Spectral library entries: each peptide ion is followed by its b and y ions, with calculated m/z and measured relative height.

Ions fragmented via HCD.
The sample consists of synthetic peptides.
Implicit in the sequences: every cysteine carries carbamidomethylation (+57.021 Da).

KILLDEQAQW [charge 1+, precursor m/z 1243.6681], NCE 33
205.097	6	y1
242.186	14	b2
333.156	22	y2
355.270	39	b3
404.193	8	y3
468.354	62	b4
532.251	6	y4
583.381	100	b5
712.424	63	b6
840.483	73	b7
911.520	94	b8
1002.489	4	y8
1039.578	65	b9

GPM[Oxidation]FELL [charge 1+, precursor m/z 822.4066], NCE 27
132.102	7	y1
245.186	6	y2
302.117	13	b3
449.185	22	b4
521.297	3	y4
578.228	65	b5
691.312	100	b6

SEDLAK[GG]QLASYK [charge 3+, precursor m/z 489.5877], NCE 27
147.113	22	y1
217.082	71	b2
291.168	4	y5^2
310.176	17	y2
332.109	60	b3
355.198	4	y6^2
379.688	10	b6^2
397.208	43	y3
443.717	6	b7^2
445.193	15	b4
468.245	100	y4
476.267	33	y7^2
511.785	61	y8^2
516.230	16	b5
568.327	21	y9^2
581.329	79	y5
625.841	55	y10^2
690.362	6	y11^2
709.388	67	y6
758.368	12	b6
886.427	17	b7
951.526	18	y7
1022.563	16	y8